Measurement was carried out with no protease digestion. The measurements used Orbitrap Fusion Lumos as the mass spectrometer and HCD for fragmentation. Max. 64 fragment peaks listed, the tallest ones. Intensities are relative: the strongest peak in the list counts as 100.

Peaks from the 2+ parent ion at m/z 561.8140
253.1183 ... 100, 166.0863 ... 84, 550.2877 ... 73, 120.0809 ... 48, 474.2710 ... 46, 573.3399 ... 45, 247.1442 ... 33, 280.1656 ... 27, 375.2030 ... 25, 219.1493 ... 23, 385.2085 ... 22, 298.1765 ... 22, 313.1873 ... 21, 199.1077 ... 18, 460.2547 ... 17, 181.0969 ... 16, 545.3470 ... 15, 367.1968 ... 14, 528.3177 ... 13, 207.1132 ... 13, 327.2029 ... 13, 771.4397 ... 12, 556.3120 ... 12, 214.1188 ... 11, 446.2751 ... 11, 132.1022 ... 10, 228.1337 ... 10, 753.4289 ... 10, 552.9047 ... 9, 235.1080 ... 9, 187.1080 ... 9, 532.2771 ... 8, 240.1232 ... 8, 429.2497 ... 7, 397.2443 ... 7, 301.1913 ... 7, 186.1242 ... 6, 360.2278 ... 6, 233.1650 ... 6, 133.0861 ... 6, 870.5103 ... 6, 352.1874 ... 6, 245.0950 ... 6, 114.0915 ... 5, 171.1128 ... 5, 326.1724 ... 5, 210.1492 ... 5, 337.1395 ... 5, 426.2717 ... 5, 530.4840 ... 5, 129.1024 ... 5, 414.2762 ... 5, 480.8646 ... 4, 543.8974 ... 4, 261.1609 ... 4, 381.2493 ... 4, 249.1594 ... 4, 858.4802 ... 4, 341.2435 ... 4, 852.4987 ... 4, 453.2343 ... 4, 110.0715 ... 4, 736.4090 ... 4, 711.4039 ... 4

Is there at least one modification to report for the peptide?
Modifications to report: none.

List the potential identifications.
VFINVPTVSF (99%)

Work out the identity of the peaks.
120.0809 (immonium F) | 166.0863 (y1+) | 171.1128 (int. PT-CO) | 181.0969 (int. PT-H2O) | 186.1242 (int. NV-CO) | 187.1080 (int. VS) | 199.1077 (int. PT) | 214.1188 (int. NV) | 219.1493 (a2+) | 228.1337 (int. IN) | 233.1650 (int. FI-CO) | 235.1080 (y2-H2O+) | 247.1442 (b2+) | 253.1183 (y2+) | 261.1609 (int. FI) | 280.1656 (int. VPT-H2O) | 298.1765 (int. VPT) | 327.2029 (int. INV) | 352.1874 (y3+) | 360.2278 (b3+) | 375.2030 (int. FIN) | 385.2085 (int. PTVS) | 397.2443 (int. VPTV) | 446.2751 (a4+) | 453.2343 (y4+) | 474.2710 (b4+) | 532.2771 (y5-H2O+) | 545.3470 (a5+) | 550.2877 (y5+) | 556.3120 (b5-NH3+) | 573.3399 (b5+) | 753.4289 (b7-H2O+) | 771.4397 (b7+) | 852.4987 (b8-H2O+) | 858.4802 (y8-H2O+) | 870.5103 (b8+)

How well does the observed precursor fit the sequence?
We calculate m/z 561.8133, so the error is +1.2 ppm.

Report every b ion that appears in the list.
b2, b3, b4, b5, b7 and b8.

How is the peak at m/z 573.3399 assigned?
That peak, m/z 573.3399, is b5+: the first 5 residues (VFINV), charge 1+.

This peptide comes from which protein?
Carboxylesterase 3 (CES3, Q6UWW8), residues 416 to 425.